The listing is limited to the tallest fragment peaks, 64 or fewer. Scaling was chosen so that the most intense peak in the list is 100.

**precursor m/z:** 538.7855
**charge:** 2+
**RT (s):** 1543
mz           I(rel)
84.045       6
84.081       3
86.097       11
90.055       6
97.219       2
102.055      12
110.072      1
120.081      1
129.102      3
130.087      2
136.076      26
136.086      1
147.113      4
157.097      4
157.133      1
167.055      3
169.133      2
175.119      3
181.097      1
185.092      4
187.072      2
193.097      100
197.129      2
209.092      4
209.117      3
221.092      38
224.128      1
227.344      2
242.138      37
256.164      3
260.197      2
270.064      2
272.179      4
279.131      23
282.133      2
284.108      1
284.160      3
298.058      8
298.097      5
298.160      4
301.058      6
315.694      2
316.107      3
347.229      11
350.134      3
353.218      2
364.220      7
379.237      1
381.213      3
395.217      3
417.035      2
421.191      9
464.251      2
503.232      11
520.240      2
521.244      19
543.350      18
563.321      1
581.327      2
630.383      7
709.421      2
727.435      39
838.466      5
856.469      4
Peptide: GYEPSPVSLK [0.99]
Mods: none
Calculated monoisotopic mass: 1075.5550 Da
Bonds covered: 7 of 9
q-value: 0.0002
Protein match: EfeO-type cupredoxin-like domain-containing protein (MXAN_5794, Q1D092)
Protein positions: 60-69
Measured neutral mass: 1075.556 Da
Marked peaks: 84.045 = Imm-E-H2O, 84.081 = Imm-K-NH3, 86.097 = Imm-L/I, 102.055 = Imm-E, 129.102 = y1-H2O, 130.087 = y1-NH3, 136.076 = Imm-Y, 147.113 = y1, 157.097 = internal-PS-CO, 169.133 = internal-PV-CO, 185.092 = internal-PS, 193.097 = a2, 197.129 = internal-PV, 221.092 = b2, 260.197 = y2, 272.179 = y5 2+, 284.160 = internal-SPV, 315.694 = y6 2+, 347.229 = y3, 350.134 = b3, 364.220 = y7 2+, 381.213 = internal-PSPV, 543.350 = y5, 581.327 = internal-PSPVSL, 630.383 = y6, 709.421 = y7-H2O, 727.435 = y7, 838.466 = y8-H2O

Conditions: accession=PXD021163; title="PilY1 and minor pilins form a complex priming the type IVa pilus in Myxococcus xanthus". organism=Myxococcus xanthus DK 1622. Conditions of this sample: strain: DK1622 derivative. Protease used: trypsin. The mass spectrometer used for acquisition was Q Exactive.